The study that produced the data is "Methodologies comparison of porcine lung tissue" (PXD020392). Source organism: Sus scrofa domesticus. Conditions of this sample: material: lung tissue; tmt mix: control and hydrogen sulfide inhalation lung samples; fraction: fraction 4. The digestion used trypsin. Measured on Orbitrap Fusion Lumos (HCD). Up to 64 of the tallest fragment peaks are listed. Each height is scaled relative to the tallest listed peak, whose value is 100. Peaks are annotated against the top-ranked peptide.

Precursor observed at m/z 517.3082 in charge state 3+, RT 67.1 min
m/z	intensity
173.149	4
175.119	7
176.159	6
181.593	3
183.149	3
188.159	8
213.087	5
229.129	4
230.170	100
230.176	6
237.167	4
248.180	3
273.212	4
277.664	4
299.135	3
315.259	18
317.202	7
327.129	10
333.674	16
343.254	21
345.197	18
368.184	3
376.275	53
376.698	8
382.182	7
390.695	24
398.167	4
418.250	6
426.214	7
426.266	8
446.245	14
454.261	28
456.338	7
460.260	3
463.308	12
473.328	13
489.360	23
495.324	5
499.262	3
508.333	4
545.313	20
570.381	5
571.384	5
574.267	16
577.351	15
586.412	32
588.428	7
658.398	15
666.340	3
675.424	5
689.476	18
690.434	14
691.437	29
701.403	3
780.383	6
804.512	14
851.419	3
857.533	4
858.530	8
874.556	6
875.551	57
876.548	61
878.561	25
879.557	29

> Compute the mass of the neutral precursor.
First m/z − 1.00728, then × 3: 1548.903 Da.

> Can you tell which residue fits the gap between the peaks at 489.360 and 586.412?
The observed gap, 97.052, agrees with the residue mass of proline (P), 97.053.

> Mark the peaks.
y1 (376.28), y2 (489.36), y3 (586.41), b1 (317.20), b2 (454.26), b4 (666.34), b4++ (333.67), b5 (780.38), b5++ (390.70), b6 (851.42), b6++ (426.21), b5-NH3++ (382.18), a2 (426.27), int(PDN) (327.13), int(PDNA) (398.17), tag ion (230.17)

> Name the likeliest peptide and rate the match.
* [TMT6plex]-SHPDNAIPIK[TMT6plex]	confident